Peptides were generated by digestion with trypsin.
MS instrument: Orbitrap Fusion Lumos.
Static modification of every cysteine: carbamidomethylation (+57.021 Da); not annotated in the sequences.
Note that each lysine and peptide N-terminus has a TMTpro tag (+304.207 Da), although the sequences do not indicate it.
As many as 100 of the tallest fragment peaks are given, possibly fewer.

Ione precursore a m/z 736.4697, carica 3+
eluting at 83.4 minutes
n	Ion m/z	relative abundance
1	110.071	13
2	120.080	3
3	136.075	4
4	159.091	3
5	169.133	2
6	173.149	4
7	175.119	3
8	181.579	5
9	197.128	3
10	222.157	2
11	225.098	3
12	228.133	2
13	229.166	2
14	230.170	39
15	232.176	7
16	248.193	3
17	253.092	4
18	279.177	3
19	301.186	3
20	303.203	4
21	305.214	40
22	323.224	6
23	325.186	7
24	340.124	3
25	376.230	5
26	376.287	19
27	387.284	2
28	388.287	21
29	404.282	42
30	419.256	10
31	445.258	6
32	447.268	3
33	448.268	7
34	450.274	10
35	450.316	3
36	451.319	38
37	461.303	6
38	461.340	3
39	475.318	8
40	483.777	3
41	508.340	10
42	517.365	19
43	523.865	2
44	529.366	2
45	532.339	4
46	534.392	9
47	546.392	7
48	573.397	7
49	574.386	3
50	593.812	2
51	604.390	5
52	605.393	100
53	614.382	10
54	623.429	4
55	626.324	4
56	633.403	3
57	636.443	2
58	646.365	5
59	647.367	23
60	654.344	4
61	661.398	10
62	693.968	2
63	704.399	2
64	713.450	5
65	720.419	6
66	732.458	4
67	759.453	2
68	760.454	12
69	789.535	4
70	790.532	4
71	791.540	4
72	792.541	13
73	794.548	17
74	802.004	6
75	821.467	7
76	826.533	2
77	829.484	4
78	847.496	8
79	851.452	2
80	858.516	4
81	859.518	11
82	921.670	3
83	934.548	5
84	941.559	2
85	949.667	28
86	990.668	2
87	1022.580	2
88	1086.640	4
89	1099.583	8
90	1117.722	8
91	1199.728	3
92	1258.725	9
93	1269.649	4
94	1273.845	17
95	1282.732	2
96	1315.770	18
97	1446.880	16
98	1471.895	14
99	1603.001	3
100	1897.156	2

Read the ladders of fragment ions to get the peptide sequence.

The precursor ion at m/z 736.4697 carries charge 3+, so its neutral mass is 2206.387 Da.

y series, reading in from the C-terminus, initial value water plus a proton (19.018):
y1 451.319: +432.301 = K(+304.21)
y2 508.340: +57.021 = G
y3 605.393: +97.053 = P
y4 720.419: +115.026 = D
y5 821.467: +101.048 = T
y6 934.548: +113.081 = L/I
y(n) 1258.725: +324.177 = a gap (residues unknown)
Whole peptide (MH+) minus the last y ion: 948.67 = a gap (residues unknown)

Stepping through the b ions from the N-terminus, beginning from a proton (1.007):
b1 404.282: +403.275 = V with the terminal +304.21
b2 517.365: +113.083 = L/I
b3 949.667: +432.302 = K(+304.21)
b(n) 1273.845: +324.178 = a gap (residues unknown)
b(n) 1603.001: +329.156 = a gap (residues unknown)
The gap from the last b ion to the whole peptide (MH+, less water) is 586.38, which corresponds to a gap (residues unknown)

Combined: VLK<324.178>LTDPGK. These steps give only the mass of each gap. Each L may be isoleucine.

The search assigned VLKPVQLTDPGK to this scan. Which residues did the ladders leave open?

324.178: PVQ, 324.180 by calculation
Peptide mass: 2206.387 Da (calculated).

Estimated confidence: 99%
Peak assignments:
m/z 303.203: y3^2+
m/z 305.214: cleaved tag
m/z 325.186: internal PVQ
m/z 376.287: a1
m/z 404.282: b1
m/z 451.319: y1
m/z 508.340: y2
m/z 517.365: b2
m/z 523.865: b4^2+
m/z 573.397: b5^2+
m/z 605.393: y3
m/z 654.344: internal PVQLTD
m/z 693.968: b7^2+
m/z 720.419: y4
m/z 802.004: b9^2+
m/z 821.467: y5
m/z 921.670: a3
m/z 934.548: y6
m/z 949.667: b3
m/z 1258.725: y9
m/z 1273.845: b6
m/z 1603.001: b9
Apparently also in the isolation window: NIDLVYK, 2+, precursor 736.95. Ions: b2 532.339, y2 614.382, b3 647.367, y3 713.450, b4 760.454, y4 826.533, b5 859.518, y5 941.559, b6 1022.580